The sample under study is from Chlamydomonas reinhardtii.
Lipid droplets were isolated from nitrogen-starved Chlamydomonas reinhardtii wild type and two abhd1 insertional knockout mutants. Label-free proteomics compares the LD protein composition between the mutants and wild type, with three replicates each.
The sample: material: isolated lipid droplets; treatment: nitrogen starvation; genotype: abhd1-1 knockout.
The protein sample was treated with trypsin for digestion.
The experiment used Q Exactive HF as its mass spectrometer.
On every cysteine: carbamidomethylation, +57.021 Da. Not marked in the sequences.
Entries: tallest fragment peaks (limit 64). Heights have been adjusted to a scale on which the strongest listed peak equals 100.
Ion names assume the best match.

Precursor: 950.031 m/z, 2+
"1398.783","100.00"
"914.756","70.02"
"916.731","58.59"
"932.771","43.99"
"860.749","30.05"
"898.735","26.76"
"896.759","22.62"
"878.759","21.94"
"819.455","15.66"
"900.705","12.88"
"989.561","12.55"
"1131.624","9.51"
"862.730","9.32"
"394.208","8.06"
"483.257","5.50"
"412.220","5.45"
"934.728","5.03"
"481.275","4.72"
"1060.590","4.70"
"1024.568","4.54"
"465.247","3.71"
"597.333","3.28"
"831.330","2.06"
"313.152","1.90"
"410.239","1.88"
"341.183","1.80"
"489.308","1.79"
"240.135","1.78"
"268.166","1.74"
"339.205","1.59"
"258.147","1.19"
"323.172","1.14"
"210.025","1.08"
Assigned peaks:
489.308 → y5
819.455 → y9
989.561 → y11 +AV
1060.590 → y12 +A
1131.624 → y13 +A
1398.783 → y16 +PGL
258.147 → b3 +ASV
240.135 → b3-H2O
412.220 → b5-H2O
483.257 → b6-H2O
268.166 → internal PGL
339.205 → internal APGL
341.183 → internal ATAP
410.239 → internal PGLAA
481.275 → internal PGLAAA
Best hit: ASVATAPGLAAAVGSSVLATGK
Reliability: 90%
Alternatives: none close
Calculated monoisotopic mass: 1898.0473 Da | Bonds covered: 7 of 21 | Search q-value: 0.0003 | Protein: Uncharacterized protein (CHLRE_12g509750v5, A8IKI9) | Measured neutral mass: 1898.047 Da | Order taken from the database: A1-V3, A4-A6, P7-L9, A12-V13, G14-V17, L18-K22